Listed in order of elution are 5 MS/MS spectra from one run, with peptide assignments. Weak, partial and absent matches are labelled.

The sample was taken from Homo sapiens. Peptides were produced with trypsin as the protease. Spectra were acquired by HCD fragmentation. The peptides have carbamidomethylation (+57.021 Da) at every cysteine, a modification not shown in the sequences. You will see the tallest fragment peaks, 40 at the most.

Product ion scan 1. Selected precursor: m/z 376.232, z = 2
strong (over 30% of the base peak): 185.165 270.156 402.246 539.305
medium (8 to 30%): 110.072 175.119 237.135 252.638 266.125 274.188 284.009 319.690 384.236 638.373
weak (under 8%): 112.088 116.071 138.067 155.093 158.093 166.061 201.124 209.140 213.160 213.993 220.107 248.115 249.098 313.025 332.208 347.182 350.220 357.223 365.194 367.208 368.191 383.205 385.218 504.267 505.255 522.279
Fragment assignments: immonium H = 110.072, immonium R-NH3 = 112.088, y1-NH3 = 158.093, y1 = 175.119, a2 = 185.165, internal-VH-CO = 209.140, b2 = 213.160, internal-VH = 237.135, internal-HQ = 266.125, y4++ = 270.156, y2 = 274.188, y5++ = 319.690, b3-H2O = 332.208, b3 = 350.220, internal-VHQ = 365.194, y3-H2O = 384.236, y3-NH3 = 385.218, y3 = 402.246, y4-NH3 = 522.279, y4 = 539.305, y5 = 638.373
Peptide candidates:
1) IVHQVR [secure, 99%]

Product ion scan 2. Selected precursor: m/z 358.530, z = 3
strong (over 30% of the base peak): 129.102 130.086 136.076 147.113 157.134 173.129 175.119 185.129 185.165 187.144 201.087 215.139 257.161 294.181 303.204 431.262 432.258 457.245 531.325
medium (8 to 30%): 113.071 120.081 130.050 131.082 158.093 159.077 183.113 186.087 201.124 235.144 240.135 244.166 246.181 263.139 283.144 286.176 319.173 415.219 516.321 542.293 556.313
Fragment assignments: y1-H2O = 129.102, y1-NH3 = 130.086, y1 = 147.113, internal-GAG = 186.087, a2 = 187.144, b2 = 215.139, y2 = 246.181, b3 = 286.176, y3 = 303.204, b4 = 415.219, y5 = 431.262, y6-H2O = 542.293
Peptide candidates:
1) TIAEVEGAGVK [probable, 90%]

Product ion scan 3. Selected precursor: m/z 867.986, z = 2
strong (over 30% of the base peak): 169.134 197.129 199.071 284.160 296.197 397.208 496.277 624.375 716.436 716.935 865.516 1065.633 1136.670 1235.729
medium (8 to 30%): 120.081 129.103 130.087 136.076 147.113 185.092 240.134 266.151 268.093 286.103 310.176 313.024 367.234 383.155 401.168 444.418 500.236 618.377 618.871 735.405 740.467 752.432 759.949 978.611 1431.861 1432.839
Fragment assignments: y1-H2O = 129.103, y1-NH3 = 130.087, immonium Y = 136.076, y1 = 147.113, internal-PV-CO = 169.134, internal-SP = 185.092, internal-PV = 197.129, b2-H2O = 199.071, internal-SPV-H2O = 266.151, internal-SPV = 284.160, b3-H2O = 286.103, internal-PVV = 296.197, y2 = 310.176, internal-PVVA = 367.234, b4-H2O = 383.155, y3 = 397.208, b4 = 401.168, y4 = 496.277, b5 = 500.236, y11++ = 618.377, y5 = 624.375, y13++ = 716.436, y13++ isotope = 716.935, y6-NH3 = 735.405, y6 = 752.432, y14++ = 759.949, y7 = 865.516, y8 = 978.611, y9 = 1065.633, y10 = 1136.670, y11 = 1235.729, y13 = 1431.861
Peptide candidates:
1) DTSPVVASLLQKVSYK [secure, 99%]

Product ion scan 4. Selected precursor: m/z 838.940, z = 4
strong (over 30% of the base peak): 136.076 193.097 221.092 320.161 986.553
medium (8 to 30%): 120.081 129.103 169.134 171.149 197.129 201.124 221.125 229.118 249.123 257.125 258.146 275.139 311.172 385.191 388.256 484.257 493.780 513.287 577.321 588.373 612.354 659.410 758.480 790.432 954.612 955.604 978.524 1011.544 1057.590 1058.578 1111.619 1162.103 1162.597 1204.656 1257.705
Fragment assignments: y1-H2O = 129.103, immonium Y = 136.076, internal-PV-CO = 169.134, a2 = 193.097, internal-PV = 197.129, internal-SL = 201.124, b2 = 221.092, internal-VE = 229.118, internal-GQA = 257.125, y2-NH3 = 258.146, b3 = 320.161, y3 = 388.256, y5 = 588.373, y6 = 659.410, y7 = 758.480, y22++ = 1162.597, y12 = 1257.705
Peptide candidates:
1) GYVVGQALQLHADVEN[Deamidated]QSGKDTSPVVASLLQK [outside chance, 30%]
2) GYVVGQ[Deamidated]ALQLHADVENQSGKDTSPVVASLLQK [outside chance, 20%]
3) GYVVGQALQ[Deamidated]LHADVENQSGKDTSPVVASLLQK [outside chance, 20%]
4) GYVVGQALQLHADVENQ[Deamidated]SGKDTSPVVASLLQK [outside chance, 15%]

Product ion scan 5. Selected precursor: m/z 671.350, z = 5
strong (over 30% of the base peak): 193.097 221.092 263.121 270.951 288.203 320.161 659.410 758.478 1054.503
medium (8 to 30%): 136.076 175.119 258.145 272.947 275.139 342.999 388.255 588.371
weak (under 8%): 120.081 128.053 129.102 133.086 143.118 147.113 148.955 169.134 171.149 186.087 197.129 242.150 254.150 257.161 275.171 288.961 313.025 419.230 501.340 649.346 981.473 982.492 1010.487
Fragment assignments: y1-H2O = 129.102, immonium Y = 136.076, y1 = 147.113, a2 = 193.097, b2 = 221.092, y2-H2O = 257.161, y2-NH3 = 258.145, y2 = 275.171, b3 = 320.161, y3 = 388.255, b4 = 419.230, y4 = 501.340, y5 = 588.371, y6 = 659.410, y7 = 758.478
Peptide candidates:
1) GYVVGQALQLHADVEN[Deamidated]QSGKDTSPVVASLLQK [outside chance, 30%]
2) GYVVGQALQ[Deamidated]LHADVENQSGKDTSPVVASLLQK [outside chance, 15%]
3) GYVVGQ[Deamidated]ALQLHADVENQSGKDTSPVVASLLQK [outside chance, 15%]
4) GYVVGQALQLHADVENQ[Deamidated]SGKDTSPVVASLLQK [outside chance, 15%]
5) none of these [outside chance, 25%]